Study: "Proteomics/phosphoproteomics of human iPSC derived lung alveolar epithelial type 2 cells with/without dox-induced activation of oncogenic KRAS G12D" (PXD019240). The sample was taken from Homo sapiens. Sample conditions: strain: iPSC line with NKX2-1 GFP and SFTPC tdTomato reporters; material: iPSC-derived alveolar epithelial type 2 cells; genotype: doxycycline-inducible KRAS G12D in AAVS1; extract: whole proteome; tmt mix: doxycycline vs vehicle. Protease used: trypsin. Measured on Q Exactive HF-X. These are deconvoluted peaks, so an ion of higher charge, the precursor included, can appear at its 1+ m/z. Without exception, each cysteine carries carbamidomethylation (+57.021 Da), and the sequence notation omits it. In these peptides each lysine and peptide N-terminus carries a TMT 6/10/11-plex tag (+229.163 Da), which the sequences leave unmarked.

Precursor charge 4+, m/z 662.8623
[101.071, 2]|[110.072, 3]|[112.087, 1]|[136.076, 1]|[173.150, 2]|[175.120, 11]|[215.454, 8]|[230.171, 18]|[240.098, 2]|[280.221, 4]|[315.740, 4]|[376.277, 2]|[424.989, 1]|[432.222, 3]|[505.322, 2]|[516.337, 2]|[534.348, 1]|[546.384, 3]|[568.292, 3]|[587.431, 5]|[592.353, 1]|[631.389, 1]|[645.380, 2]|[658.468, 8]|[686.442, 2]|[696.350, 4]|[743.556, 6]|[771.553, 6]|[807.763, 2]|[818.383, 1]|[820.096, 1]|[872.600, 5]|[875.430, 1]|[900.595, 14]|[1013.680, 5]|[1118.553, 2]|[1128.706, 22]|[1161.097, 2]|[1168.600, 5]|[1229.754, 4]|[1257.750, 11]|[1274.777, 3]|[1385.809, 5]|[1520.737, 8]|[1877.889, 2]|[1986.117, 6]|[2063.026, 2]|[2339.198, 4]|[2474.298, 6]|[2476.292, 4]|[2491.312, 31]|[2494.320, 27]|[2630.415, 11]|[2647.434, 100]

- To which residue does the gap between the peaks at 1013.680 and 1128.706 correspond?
  The gap is 115.026, which matches aspartate (D), residue mass 115.027.

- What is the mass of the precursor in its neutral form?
  The value is 2647.420 Da, the product of (m/z − 1.00728) and 4.

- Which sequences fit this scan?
  KAIEIDEQQGCKEQER (prob. 99%)

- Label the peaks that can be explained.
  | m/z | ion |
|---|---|
| 101.071 | immonium Q |
| 112.087 | immonium R-NH3 |
| 175.120 | y1 |
| 230.171 | cleaved tag |
| 432.222 | y3 |
| 568.292 | y7++ |
| 587.431 | b1 |
| 658.468 | b2 |
| 696.350 | y9++ |
| 743.556 | a3 |
| 771.553 | b3 |
| 818.383 | y11++ |
| 872.600 | a4 |
| 900.595 | b4 |
| 1013.680 | b5 |
| 1118.553 | y7-NH3 |
| 1128.706 | b6 |
| 1229.754 | a7 |
| 1257.750 | b7 |
| 1385.809 | b8 |
| 1520.737 | y10 |
| 1877.889 | y13 |

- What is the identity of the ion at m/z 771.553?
  The peak at m/z 771.553 comes from b3, that is, the first 3 residues (KAI), charge 1+.

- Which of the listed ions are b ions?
  b1, b2, b3, b4, b5, b6, b7 and b8.

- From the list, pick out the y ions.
  y1, y3, y7, y9, y10, y11 and y13.

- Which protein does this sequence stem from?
  FGFR1 oncogene partner 2 (FGFR1OP2, Q9NVK5), residues 188 to 203.